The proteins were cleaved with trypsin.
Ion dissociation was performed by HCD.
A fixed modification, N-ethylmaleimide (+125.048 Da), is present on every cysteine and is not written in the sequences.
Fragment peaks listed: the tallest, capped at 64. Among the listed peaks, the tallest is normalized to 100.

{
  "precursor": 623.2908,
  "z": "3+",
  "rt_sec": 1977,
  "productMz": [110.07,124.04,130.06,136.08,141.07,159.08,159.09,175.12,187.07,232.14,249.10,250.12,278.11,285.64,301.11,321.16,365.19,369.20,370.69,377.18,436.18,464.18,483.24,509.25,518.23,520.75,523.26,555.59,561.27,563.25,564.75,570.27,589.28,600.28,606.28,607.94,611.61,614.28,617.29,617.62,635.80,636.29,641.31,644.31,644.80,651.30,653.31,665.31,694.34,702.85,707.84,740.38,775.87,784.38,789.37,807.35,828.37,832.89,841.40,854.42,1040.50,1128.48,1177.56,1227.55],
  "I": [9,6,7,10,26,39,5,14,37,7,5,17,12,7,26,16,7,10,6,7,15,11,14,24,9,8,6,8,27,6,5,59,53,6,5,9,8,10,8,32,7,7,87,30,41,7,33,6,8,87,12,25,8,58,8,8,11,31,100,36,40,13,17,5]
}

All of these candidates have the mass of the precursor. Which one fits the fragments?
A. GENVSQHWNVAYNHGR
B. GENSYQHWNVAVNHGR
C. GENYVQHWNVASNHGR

C (GENYVQHWNVASNHGR). b and y ions matched: 8 for A, 8 for B and 27 for C.

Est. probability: 0.99
Peak assignments:
110.07,immonium H
136.08,immonium Y
159.08,a2
159.09,immonium W
175.12,y1
187.07,b2
232.14,y2
250.12,int NY-CO
278.11,int NY
285.64,y5(2+)
301.11,b3
321.16,y6(2+)
365.19,int VQH
369.20,y3
370.69,y7(2+)
377.18,int NYV
436.18,a4
464.18,b4
483.24,y4
520.75,y9(2+)
523.26,y13(3+)
561.27,y14(3+)
563.25,b5
564.75,b9(2+)
570.27,y5
589.28,y10(2+)
614.28,b10(2+)
617.29,p-H2O(3+)
617.62,p-NH3(3+)
641.31,y6
644.31,y11-H2O(2+)
644.80,y11-NH3(2+)
653.31,y11(2+)
694.34,y12-NH3(2+)
702.85,y12(2+)
740.38,y7
775.87,y13-NH3(2+)
784.38,y13(2+)
832.89,y14-NH3(2+)
841.40,y14(2+)
854.42,y8
1040.50,y9
1128.48,b9
1177.56,y10
1227.55,b10